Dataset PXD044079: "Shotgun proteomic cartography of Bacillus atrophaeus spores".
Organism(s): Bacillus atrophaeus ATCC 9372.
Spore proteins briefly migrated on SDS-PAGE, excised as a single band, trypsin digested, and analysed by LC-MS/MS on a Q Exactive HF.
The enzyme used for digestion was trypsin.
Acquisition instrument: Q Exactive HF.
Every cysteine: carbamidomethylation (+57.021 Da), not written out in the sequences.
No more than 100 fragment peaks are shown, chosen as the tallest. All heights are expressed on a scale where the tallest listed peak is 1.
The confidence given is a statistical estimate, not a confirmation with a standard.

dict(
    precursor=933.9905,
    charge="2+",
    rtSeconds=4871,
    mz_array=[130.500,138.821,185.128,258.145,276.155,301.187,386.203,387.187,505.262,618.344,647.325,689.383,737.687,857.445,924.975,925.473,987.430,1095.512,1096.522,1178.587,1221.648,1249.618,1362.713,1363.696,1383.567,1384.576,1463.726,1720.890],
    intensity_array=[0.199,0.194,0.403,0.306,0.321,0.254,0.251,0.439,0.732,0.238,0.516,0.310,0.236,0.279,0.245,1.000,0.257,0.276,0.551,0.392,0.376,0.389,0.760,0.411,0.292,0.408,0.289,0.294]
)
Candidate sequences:
1. RQFNTPISSFALTQEK (probable, 90%)
Modified residues: none
Formula: C83H131N23O26
Monoisotopic mass: 1865.9636 Da
Intensity explained: 62%
Bond coverage: 6 of 15
Protein: FAD dependent acyl-CoA dehydrogenase (BATR1942_14330, A0ABN3ZFG1)
Taxon: Bacillus atrophaeus
Fragment assignments:
185.128: AL internal
258.145: y2-18
276.155: y2
386.203: y3-18
387.187: y3-17
505.262: y4
618.344: y5
647.325: b5
689.383: y6
924.975: precursor-18^2+
925.473: precursor-17^2+
1178.587: b10
1249.618: b11
1362.713: b12
1720.890: b15